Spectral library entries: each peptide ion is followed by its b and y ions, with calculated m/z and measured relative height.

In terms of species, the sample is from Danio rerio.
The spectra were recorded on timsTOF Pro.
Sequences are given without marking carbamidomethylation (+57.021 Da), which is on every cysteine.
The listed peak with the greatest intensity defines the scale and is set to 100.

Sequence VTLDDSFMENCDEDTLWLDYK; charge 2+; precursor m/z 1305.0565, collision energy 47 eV
310.176 86 y2
425.203 34 y3
429.234 64 b4
538.287 70 y4
544.261 20 b5
631.293 48 b6
724.366 100 y5
778.362 45 b7
837.451 36 y6
909.402 47 b8
938.498 17 y7
1038.445 14 b9
1053.525 38 y8
1152.488 72 b10
1182.568 31 y9
1312.518 14 b11
1571.668 17 y12
1671.615 16 b14

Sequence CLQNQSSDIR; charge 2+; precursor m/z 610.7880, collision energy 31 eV
274.122 75 b2
288.203 100 y2
402.181 98 b3
403.230 17 y3
516.224 70 b4
577.294 70 y5
644.282 17 b5
705.353 49 y6
731.314 38 b6
819.396 100 y7
947.454 57 y8

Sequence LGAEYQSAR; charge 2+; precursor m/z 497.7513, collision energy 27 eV
242.150 85 b3
333.188 22 y3
371.193 20 b4
461.247 82 y4
534.256 85 b5
624.310 100 y5
753.353 87 y6
824.390 22 y7
881.411 18 y8

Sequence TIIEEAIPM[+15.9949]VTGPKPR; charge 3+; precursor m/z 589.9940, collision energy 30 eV
328.223 9 b3
457.266 18 b4
497.319 7 y4
499.776 34 y9^2
554.341 7 y5
556.318 27 y10^2
586.308 16 b5
591.837 7 y11^2
655.389 26 y6
656.358 35 y12^2
657.345 15 b6
720.879 100 y13^2
754.457 26 y7
777.421 7 y14^2
901.492 27 y8
998.545 43 y9
1111.629 16 y10
1182.666 14 y11

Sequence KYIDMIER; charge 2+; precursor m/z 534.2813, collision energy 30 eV
304.162 14 y2
405.250 22 b3
417.246 35 y3
520.277 9 b4
548.286 100 y4
663.313 54 y5
776.397 29 y6
939.460 56 y7

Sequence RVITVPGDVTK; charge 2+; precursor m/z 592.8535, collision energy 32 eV
248.160 17 y2
347.229 13 y3
369.261 13 b3
462.256 14 y4
470.309 19 b4
519.277 11 y5
569.377 100 b5
616.330 25 y6
666.430 5 b6
715.398 5 y7
723.451 13 b7
816.446 5 y8
838.478 76 b8
929.530 9 y9
937.547 17 b9
1028.599 5 y10
1038.594 11 b10

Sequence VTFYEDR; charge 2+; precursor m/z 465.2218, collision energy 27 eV
290.146 9 y2
419.188 33 y3
582.252 63 y4
729.320 100 y5
830.368 46 y6